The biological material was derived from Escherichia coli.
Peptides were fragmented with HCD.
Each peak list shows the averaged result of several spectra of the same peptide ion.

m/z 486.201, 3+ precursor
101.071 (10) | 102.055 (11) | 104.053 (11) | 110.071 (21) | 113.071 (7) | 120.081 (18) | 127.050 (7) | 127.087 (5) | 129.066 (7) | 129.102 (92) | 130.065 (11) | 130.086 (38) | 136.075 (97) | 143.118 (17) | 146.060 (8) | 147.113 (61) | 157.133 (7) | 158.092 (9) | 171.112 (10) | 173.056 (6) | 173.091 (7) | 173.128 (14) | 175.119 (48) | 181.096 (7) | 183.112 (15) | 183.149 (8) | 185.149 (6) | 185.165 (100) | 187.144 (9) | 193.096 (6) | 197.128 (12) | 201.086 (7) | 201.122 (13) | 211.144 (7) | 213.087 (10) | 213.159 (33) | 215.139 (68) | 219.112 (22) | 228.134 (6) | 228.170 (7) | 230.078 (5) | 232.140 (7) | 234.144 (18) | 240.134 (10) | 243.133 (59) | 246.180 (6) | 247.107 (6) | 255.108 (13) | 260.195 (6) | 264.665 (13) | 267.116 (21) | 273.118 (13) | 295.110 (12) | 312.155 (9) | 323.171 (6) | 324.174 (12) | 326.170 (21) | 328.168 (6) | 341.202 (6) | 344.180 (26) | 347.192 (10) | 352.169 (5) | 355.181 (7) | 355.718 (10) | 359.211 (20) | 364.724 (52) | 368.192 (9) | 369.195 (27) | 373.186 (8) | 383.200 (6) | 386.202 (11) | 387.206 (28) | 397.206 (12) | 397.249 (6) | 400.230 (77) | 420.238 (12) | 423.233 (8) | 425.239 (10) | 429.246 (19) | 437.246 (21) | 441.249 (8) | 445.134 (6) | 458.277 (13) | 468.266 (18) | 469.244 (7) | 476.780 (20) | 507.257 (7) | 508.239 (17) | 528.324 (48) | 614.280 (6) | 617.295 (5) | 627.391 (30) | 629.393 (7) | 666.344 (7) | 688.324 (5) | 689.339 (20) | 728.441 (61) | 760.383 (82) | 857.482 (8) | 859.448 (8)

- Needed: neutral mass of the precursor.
  From (m/z − 1.00728) × 3 we get 1455.581 Da.

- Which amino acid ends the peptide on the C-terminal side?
  Lysine, written K.

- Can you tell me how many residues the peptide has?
  11 residues.

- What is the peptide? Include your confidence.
  YMMDNNYQYSK
Estimated probability: 0.99

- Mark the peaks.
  {"immonium Y": 136.08, "y1-H2O": 129.10, "y1": 147.11, "y1-NH3": 130.09, "a2": 267.12, "y2": 234.14, "y4-NH3": 508.24, "b2": 295.11, "y3": 397.21, "immonium M": 104.05, "immonium Q": 101.07, "y4-H2O": 507.26, "y5": 688.32}

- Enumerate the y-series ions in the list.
  y1, y2, y3 and y5.